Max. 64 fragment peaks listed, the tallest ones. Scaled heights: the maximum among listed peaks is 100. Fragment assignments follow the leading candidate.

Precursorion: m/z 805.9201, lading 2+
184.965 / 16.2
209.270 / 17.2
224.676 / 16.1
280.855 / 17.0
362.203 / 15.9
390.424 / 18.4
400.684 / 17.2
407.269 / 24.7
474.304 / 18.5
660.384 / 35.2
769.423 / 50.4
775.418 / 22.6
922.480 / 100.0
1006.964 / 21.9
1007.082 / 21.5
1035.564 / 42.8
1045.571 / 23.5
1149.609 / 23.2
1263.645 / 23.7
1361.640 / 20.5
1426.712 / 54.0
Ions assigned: y4 at 474.304, y5 at 660.384, y6 at 775.418, y7 at 922.480, y8 at 1035.564, y9 at 1149.609, y10 at 1263.645, y11 at 1426.712
Peptide call: AIYNNLFDWIVSR - near certain, 99%
Modified residues: none | Formula: C76H111N19O20 | Calculated monoisotopic mass: 1609.8253 Da | Share of listed intensity explained: 53% | Source protein: Myosin-5 (MYO5, Q04439) | Residues: 378-390 | Protein's organism: Saccharomyces cerevisiae | Neutral mass: 1609.826 Da

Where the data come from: Organism(s): Saccharomyces cerevisiae. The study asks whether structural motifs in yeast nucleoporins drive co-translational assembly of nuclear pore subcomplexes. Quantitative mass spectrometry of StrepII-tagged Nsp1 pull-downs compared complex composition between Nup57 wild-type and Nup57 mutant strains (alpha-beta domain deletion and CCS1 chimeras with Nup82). Conditions of this sample: material: affinity pull-down eluate. Digest: trypsin. Recorded on Orbitrap Fusion Lumos. Multiply charged fragments may be listed at their singly charged m/z, since the data were charge-deconvoluted.